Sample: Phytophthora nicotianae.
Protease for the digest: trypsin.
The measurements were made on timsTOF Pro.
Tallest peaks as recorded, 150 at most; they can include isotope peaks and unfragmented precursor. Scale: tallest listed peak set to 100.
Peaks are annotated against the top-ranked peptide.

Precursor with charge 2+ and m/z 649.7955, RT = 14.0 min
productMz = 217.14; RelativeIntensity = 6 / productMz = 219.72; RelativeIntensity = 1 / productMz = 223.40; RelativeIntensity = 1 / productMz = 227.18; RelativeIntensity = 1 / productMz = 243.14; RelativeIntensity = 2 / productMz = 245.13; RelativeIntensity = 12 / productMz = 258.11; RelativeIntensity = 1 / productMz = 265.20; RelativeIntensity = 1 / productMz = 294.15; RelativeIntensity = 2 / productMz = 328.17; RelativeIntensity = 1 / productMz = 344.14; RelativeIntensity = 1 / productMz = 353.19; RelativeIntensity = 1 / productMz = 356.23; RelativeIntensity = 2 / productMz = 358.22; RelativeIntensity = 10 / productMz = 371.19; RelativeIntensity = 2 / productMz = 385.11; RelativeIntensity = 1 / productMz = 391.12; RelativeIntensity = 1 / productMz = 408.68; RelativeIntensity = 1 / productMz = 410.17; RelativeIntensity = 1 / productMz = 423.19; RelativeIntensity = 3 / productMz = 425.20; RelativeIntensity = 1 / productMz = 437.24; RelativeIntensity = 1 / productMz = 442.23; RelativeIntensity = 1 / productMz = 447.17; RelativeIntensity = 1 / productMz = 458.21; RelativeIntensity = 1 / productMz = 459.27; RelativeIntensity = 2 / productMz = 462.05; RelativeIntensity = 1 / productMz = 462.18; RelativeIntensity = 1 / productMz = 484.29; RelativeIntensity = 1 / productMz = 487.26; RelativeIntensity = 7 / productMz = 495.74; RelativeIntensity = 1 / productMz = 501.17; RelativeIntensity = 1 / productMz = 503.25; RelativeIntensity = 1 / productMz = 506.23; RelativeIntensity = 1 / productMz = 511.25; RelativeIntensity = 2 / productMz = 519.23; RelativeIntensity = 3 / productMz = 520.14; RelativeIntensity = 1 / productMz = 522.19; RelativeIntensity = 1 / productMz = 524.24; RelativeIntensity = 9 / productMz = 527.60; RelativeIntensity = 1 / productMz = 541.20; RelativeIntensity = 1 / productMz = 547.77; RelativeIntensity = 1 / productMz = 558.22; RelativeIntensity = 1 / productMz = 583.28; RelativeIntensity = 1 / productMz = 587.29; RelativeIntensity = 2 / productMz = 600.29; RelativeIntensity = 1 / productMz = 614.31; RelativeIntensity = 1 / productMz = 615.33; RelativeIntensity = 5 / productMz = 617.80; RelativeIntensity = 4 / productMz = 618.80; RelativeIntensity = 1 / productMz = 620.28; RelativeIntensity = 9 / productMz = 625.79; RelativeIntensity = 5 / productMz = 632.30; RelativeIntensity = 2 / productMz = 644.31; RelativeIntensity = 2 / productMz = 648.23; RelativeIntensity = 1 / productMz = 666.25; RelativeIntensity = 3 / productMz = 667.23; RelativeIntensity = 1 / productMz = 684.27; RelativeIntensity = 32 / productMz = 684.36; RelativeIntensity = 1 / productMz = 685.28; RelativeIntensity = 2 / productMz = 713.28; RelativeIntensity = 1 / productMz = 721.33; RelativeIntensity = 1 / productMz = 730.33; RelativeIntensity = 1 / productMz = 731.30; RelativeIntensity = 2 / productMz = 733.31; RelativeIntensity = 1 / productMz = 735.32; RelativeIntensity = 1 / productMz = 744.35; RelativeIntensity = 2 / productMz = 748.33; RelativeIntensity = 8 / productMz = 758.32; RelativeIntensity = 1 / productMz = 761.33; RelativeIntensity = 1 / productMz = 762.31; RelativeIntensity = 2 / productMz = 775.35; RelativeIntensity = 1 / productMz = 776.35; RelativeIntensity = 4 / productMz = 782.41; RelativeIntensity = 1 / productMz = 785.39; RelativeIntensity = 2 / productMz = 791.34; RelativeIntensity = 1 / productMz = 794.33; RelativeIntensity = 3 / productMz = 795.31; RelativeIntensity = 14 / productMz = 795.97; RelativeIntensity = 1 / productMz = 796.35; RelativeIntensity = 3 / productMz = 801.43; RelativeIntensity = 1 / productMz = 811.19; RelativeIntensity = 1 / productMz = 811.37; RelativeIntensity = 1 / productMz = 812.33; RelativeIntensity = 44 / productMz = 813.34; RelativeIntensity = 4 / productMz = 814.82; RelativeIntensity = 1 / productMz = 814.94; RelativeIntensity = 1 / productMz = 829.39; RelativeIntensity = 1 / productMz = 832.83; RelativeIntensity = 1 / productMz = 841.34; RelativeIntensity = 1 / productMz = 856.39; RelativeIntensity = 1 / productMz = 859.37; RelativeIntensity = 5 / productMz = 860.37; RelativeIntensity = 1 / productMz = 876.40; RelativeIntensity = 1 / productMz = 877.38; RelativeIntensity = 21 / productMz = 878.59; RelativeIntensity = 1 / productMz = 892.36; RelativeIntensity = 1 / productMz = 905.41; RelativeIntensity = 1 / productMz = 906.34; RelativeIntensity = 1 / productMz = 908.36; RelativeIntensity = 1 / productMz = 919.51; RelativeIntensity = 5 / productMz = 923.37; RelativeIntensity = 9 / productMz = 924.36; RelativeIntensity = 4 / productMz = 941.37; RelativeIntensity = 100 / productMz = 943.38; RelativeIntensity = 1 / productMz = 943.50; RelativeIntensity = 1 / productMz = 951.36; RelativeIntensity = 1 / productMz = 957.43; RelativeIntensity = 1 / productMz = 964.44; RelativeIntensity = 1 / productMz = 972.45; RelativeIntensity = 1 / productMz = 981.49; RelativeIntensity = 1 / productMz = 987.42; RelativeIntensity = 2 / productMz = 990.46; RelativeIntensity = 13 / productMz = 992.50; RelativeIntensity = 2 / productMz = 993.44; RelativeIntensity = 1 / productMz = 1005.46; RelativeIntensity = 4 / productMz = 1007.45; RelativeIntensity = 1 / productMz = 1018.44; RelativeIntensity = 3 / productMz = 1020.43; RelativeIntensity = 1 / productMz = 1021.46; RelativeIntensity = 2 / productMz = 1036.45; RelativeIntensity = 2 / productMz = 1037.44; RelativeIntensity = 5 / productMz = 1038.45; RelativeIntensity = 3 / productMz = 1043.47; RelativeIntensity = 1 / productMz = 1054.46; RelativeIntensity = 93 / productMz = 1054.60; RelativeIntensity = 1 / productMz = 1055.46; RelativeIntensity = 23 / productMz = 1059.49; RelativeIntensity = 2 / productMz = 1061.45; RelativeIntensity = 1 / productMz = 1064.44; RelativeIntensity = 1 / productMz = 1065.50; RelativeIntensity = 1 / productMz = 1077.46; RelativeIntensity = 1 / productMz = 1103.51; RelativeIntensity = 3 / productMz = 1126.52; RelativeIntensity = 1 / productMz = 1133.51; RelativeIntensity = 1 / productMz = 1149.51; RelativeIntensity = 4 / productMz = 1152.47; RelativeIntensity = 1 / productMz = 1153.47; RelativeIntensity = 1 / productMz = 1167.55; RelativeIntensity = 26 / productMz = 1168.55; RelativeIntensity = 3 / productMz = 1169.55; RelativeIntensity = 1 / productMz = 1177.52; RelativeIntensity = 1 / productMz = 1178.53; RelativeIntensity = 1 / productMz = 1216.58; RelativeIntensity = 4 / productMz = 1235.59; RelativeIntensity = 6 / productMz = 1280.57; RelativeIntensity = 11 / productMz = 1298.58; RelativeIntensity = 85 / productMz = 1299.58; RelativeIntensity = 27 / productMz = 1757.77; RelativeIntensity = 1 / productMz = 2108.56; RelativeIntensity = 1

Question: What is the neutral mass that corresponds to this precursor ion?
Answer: Applying (m/z − 1.00728) × 2 yields 1297.576 Da.

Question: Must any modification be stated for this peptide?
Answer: Yes, this peptide carries carbamidomethylation on C6 and oxidation on M9.

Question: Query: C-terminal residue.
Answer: Lysine, K.

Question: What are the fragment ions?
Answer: 294.15 [y2 +M(ox)K]; 423.19 [y3 +E]; 524.24 [y4 +T]; 684.27 [y5 +C(cam)]; 812.33 [y6 +Q]; 941.37 [y7 +E]; 1054.46 [y8 +I]; 1167.55 [y9 +L]; 245.13 [b2 +ML]; 358.22 [b3 +I]; 487.26 [b4 +E]; 615.33 [b5 +Q]; 775.35 [b6 +C(cam)]; 876.40 [b7 +T]; 1005.46 [b8 +E]; 1152.47 [b9 +M(ox)]; 506.23 [y4-H2O]; 620.28 [y5-CH4SO]; 666.25 [y5-H2O]; 667.23 [y5-NH3]; 748.33 [y6-CH4SO]; 794.33 [y6-H2O]; 795.31 [y6-NH3]; 877.38 [y7-CH4SO]; 923.37 [y7-H2O]; 924.36 [y7-NH3]; 462.18 [y7-H2O^2+]; 990.46 [y8-CH4SO]; 1036.45 [y8-H2O]; 1037.44 [y8-NH3]; 519.23 [y8-NH3^2+]; 758.32 [b6-NH3]; 859.37 [b7-NH3]; 987.42 [b8-H2O]; 217.14 [a2]; 617.80 [p-CH4SO^2+]; 1298.58 [p]; 227.18 [int. LI]; 685.28 [y5 13C]; 813.34 [y6 13C]; 860.37 [b7-NH3 13C]; 1038.45 [y8-NH3 13C]; 1055.46 [y8 13C]; 1153.47 [b9 13C]; 1168.55 [y9 13C]; 1169.55 [y9 13C2]; 1299.58 [p 13C]

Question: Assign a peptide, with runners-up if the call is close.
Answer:
1. MLIEQC(cam)TEM(ox)K (very high, 99%)

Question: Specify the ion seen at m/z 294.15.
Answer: m/z 294.15 is assigned as y2, that is, the last 2 residues (MK), charge 1+.

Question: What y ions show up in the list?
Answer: y2, y3, y4, y5, y6, y7, y8 and y9.

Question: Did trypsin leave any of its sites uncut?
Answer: No, none.

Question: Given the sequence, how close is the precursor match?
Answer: Theory gives m/z 649.7931; the error is then +3.7 ppm.